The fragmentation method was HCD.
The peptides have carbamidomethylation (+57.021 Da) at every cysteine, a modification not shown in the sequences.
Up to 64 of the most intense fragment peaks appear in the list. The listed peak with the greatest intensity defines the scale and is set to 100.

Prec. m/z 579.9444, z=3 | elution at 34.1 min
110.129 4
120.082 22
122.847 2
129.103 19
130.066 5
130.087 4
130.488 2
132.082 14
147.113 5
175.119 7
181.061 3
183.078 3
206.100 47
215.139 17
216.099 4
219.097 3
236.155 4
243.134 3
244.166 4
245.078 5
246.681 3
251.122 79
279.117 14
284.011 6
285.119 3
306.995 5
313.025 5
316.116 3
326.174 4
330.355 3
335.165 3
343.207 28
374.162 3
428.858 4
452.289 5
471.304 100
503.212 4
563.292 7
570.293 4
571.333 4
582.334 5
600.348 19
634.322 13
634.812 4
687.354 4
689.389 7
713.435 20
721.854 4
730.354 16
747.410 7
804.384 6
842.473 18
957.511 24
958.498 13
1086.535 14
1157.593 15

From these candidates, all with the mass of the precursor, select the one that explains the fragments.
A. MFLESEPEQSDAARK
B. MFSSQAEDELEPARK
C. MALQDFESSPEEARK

B, which is MFSSQAEDELEPARK. Compare the matched b and y ions: 3 for A, 11 for B and 1 for C.

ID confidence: confident, 99%
Fragment ions: Imm-F at 120.08, y1-18 at 129.10, y1-17 at 130.09, y1 at 147.11, internal EL-28 at 215.14, internal SQ at 216.10, y4^2 at 236.16, internal EL at 243.13, internal ED at 245.08, a2 at 251.12, b2 at 279.12, internal AED at 316.12, y4 at 471.30, y10-18^2 at 570.29, y5-18 at 582.33, y5 at 600.35, y11-18^2 at 634.32, y11-17^2 at 634.81, y6 at 713.44, y13-17^2 at 721.85, y13^2 at 730.35, y7 at 842.47, y8 at 957.51, y9 at 1086.54, y10 at 1157.59